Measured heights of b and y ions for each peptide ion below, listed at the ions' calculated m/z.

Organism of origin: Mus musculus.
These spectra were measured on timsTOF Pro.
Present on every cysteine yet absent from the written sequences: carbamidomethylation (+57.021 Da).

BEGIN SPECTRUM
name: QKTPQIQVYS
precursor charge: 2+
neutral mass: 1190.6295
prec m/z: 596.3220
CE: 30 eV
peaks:
[358.208, 536] [b3]; [368.182, 536] [y3]; [455.261, 184] [b4]; [496.240, 248] [y4]; [583.320, 679] [b5]
[609.324, 567] [y5]; [696.404, 288] [b6]; [824.462, 232] [b7]; [834.436, 999] [y7]; [923.531, 424] [b8]
[935.483, 72] [y8]
END SPECTRUM

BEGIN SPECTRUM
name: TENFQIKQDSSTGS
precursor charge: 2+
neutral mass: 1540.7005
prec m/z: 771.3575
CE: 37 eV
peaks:
[345.140, 422] [b3]; [351.151, 508] [y4]; [438.183, 715] [y5]; [492.209, 758] [b4]; [553.210, 319] [y6]
[620.267, 999] [b5]; [681.269, 551] [y7]; [733.352, 715] [b6]; [809.364, 887] [y8]; [861.446, 336] [b7]
[922.448, 370] [y9]; [989.505, 396] [b8]; [1050.506, 758] [y10]; [1104.532, 267] [b9]
END SPECTRUM

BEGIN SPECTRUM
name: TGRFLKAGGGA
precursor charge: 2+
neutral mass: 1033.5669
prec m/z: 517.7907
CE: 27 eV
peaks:
[332.156, 543] [y5]; [460.251, 473] [y6]; [462.246, 491] [b4]; [573.336, 412] [y7]; [575.330, 719] [b5]
[703.425, 999] [b6]; [720.404, 280] [y8]; [774.462, 605] [b7]; [831.484, 464] [b8]; [888.505, 438] [b9]
[933.526, 79] [y10]
END SPECTRUM

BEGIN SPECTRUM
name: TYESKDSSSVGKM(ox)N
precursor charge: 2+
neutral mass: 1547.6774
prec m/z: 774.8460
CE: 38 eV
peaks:
[408.191, 999] [y3]; [465.213, 692] [y4]; [564.281, 538] [y5]; [651.313, 99] [y6]; [724.315, 472] [b6]
[825.377, 274] [y8]; [898.379, 143] [b8]; [940.404, 494] [y9]; [1068.499, 99] [y10]; [1084.479, 659] [b10]
END SPECTRUM

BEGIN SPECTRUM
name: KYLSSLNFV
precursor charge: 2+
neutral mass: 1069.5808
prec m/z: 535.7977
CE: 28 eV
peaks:
[379.198, 286] [y3]; [405.250, 482] [b3]; [492.282, 517] [y4]; [579.314, 685] [y5]; [666.346, 370] [y6]
[692.398, 734] [b6]; [806.441, 999] [b7]; [953.509, 307] [b8]
END SPECTRUM

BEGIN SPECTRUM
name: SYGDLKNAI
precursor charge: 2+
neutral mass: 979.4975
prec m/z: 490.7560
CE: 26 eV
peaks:
[308.124, 126] [b3]; [317.182, 24] [y3]; [423.151, 211] [b4]; [445.277, 150] [y4]; [536.235, 53] [b5]
[558.361, 352] [y5]; [664.330, 141] [b6]; [673.388, 315] [y6]; [730.409, 999] [y7]; [778.373, 85] [b7]
[849.410, 165] [b8]; [893.473, 97] [y8]
END SPECTRUM

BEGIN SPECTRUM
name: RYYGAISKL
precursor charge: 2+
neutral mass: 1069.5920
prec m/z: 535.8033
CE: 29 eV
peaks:
[320.172, 105] [b2]; [347.229, 309] [y3]; [460.313, 145] [y4]; [483.235, 114] [b3]; [531.350, 145] [y5]
[540.257, 140] [b4]; [588.372, 99] [y6]; [611.294, 532] [b5]; [724.378, 999] [b6]; [751.435, 125] [y7]
[811.410, 999] [b7]; [914.498, 39] [y8]; [939.505, 131] [b8]
END SPECTRUM

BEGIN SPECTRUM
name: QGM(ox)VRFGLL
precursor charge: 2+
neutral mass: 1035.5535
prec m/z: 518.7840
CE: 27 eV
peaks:
[449.276, 606] [y4]; [588.292, 630] [b5]; [605.377, 701] [y5]; [704.445, 250] [y6]; [735.361, 571] [b6]
[792.382, 951] [b7]; [851.481, 999] [y7]; [905.466, 309] [b8]; [908.502, 797] [y8]
END SPECTRUM

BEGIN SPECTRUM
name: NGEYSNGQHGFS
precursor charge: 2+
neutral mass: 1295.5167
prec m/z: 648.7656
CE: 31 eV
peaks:
[301.114, 999] [b3]; [447.199, 289] [y4]; [464.178, 271] [b4]; [551.210, 141] [b5]; [575.257, 253] [y5]
[632.279, 450] [y6]; [665.253, 155] [b6]; [722.274, 197] [b7]; [746.322, 369] [y7]; [833.354, 637] [y8]
[850.333, 127] [b8]; [987.391, 137] [b9]; [996.417, 746] [y9]; [1044.413, 81] [b10]
END SPECTRUM

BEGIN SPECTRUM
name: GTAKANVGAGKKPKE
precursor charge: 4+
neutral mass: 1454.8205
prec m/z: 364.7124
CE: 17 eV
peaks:
[358.208, 384] [b4]; [373.208, 606] [y3]; [407.743, 777] [y8++]; [429.246, 606] [b5]; [457.277, 999] [y9++]
[501.303, 410] [y4]; [543.289, 649] [b6]; [549.817, 615] [y11++]; [613.864, 555] [y12++]; [686.420, 162] [y6]
[814.478, 461] [y8]; [913.547, 205] [y9]
END SPECTRUM